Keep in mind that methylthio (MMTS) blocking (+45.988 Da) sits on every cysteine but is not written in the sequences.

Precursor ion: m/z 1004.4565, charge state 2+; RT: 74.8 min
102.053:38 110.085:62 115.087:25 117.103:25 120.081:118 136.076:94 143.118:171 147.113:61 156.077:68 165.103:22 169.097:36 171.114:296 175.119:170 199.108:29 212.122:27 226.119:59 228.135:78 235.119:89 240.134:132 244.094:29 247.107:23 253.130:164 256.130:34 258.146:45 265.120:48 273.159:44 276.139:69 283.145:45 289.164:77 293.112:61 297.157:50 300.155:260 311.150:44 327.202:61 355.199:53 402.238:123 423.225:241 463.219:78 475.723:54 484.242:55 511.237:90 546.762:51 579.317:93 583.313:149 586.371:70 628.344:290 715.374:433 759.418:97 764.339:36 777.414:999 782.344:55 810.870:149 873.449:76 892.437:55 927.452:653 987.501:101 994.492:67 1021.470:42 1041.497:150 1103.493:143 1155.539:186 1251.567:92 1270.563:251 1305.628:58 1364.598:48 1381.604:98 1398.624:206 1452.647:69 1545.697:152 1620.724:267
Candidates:
1) AVEYFQDNNPDSPELNR | near certain
Molecular formula: C86H126N24O32
Precursor error: +0.7 ppm
Explained intensity: 46%
Bonds covered: 12 of 16
Measured neutral mass: 2006.898 Da
Residues the ladder does not order: A1-V2, P10-D11, P13-L15
Peak annotations: 175.119 -> y1+; 289.164 -> y2+; 628.344 -> y5+; 715.374 -> y6+; 927.452 -> y8+; 1041.497 -> y9+; 1155.539 -> y10+; 1270.563 -> y11+; 1398.624 -> y12+; 1545.697 -> y13+; 171.114 -> b2+; 300.155 -> b3+; 463.219 -> b4+; 1381.604 -> y12-NH3+; 764.339 -> y13-H2O++; 143.118 -> a2+; 228.135 -> int. LN; 244.094 -> int. QD; 265.120 -> int. EY-CO; 293.112 -> int. EY; 120.081 -> F immonium; 136.076 -> Y immonium

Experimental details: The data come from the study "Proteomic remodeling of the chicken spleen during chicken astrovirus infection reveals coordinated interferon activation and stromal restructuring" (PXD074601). Taxon: Gallus gallus. Spleen homogenized in SDS buffer, FASP digestion with trypsin/LysC after TCEP reduction and MMTS alkylation; nanoAcquity UPLC RP-18 160 min gradient, Q Exactive, data-dependent top-12 MS/MS, label-free quantification. Conditions of this sample: strain: specific-pathogen-free White Leghorn; material: spleen; time: 4 days post-infection. Enzyme: trypsin. Measurements were performed with Q Exactive as the instrument.